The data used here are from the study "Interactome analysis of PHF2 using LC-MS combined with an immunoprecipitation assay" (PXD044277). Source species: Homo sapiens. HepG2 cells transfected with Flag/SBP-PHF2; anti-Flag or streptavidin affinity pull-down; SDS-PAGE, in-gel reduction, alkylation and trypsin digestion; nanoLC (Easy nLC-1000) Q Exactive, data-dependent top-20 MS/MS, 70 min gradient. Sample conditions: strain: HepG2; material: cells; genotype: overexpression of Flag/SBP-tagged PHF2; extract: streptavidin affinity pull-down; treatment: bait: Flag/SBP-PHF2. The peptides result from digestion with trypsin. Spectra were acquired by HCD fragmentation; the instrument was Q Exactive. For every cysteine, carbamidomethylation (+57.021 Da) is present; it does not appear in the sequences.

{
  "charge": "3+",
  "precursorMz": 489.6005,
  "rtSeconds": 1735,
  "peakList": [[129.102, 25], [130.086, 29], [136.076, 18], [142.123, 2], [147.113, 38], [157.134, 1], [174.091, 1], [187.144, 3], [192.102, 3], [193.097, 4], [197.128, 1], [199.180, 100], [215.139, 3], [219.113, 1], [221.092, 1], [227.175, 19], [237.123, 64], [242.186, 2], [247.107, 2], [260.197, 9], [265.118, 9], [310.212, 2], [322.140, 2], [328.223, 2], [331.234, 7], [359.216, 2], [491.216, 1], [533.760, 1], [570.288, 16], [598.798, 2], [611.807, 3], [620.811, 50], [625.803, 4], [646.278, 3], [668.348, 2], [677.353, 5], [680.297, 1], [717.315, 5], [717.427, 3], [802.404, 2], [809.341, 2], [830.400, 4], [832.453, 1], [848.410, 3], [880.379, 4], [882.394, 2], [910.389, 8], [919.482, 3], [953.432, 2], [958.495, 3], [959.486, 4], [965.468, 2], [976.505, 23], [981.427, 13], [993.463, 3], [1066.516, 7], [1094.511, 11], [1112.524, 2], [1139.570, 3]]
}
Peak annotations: {"y1-H2O+": 129.102, "y1-NH3+": 130.086, "imm. Y": 136.076, "y1+": 147.113, "internal-IT-CO": 187.144, "internal-YG-CO": 193.097, "internal-IT-H2O": 197.128, "a2+": 199.180, "internal-IT": 215.139, "internal-YG": 221.092, "b2+": 227.175, "internal-TY-CO": 237.123, "y2-H2O+": 242.186, "internal-TY-H2O": 247.107, "y2+": 260.197, "internal-TY": 265.118, "b3-H2O+": 310.212, "internal-TYG": 322.140, "b3+": 328.223, "y3+": 331.234, "y6++": 359.216, "y10++": 570.288, "y11-H2O++": 611.807, "y11++": 620.811, "y12-H2O++": 668.348, "y12++": 677.353, "y6+": 717.427, "y7+": 832.453, "y8+": 919.482, "y9-H2O+": 958.495, "y9-NH3+": 959.486, "y9+": 976.505, "y10+": 1139.570}
Call: LITYGSDRTEALK
Probability: 0.99
Mods: none; Theoretical neutral mass: 1465.7777 Da; Mass error: +1.4 ppm; Intensity explained: 83%; Bonds covered: 10 of 12; From protein: Propionyl-CoA carboxylase alpha chain, mitochondrial (PCCA, P05165); Taxon: Homo sapiens; Measured neutral mass: 1465.780 Da; Residues whose order the peaks leave open: R8-E10